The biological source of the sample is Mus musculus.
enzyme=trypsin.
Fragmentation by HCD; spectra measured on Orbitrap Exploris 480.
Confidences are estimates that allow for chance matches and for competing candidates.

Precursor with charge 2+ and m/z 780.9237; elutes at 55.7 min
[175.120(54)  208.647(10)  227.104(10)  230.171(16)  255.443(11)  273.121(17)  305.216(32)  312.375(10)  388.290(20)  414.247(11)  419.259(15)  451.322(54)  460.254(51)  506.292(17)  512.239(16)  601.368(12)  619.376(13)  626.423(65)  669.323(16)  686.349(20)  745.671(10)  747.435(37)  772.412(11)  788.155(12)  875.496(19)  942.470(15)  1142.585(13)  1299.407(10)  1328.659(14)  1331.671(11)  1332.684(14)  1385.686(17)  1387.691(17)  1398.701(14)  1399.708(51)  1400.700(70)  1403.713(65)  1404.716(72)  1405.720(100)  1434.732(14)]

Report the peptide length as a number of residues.
It contains 11 residues.

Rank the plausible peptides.
1. [+304.2071]-NSLQQPEGIDR, 0.99

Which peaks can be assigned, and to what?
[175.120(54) [y1]  208.647(10) [?]  227.104(10) [?]  230.171(16) [?]  255.443(11) [?]  273.121(17) [y2-NH3]  305.216(32) [tag ion]  312.375(10) [?]  388.290(20) [?]  414.247(11) [?]  419.259(15) [b1]  451.322(54) [?]  460.254(51) [y4]  506.292(17) [b2]  512.239(16) [PEGID internal]  601.368(12) [b3-H2O]  619.376(13) [b3]  626.423(65) [?]  669.323(16) [y6-NH3]  686.349(20) [y6]  745.671(10) [?]  747.435(37) [b4]  772.412(11) [precursor-NH3++]  788.155(12) [?]  875.496(19) [b5]  942.470(15) [y8]  1142.585(13) [y10]  1299.407(10) [?]  1328.659(14) [?]  1331.671(11) [?]  1332.684(14) [?]  1385.686(17) [?]  1387.691(17) [?]  1398.701(14) [?]  1399.708(51) [?]  1400.700(70) [?]  1403.713(65) [?]  1404.716(72) [?]  1405.720(100) [?]  1434.732(14) [?]]

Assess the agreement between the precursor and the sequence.
Expected m/z 780.9187; deviation +6.4 ppm.

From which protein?
Dual specificity calcium/calmodulin-dependent 3',5'-cyclic nucleotide phosphodiesterase 1A (Pde1a, Q61481), residues 344 to 354.

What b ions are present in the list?
b1, b2, b3, b4 and b5.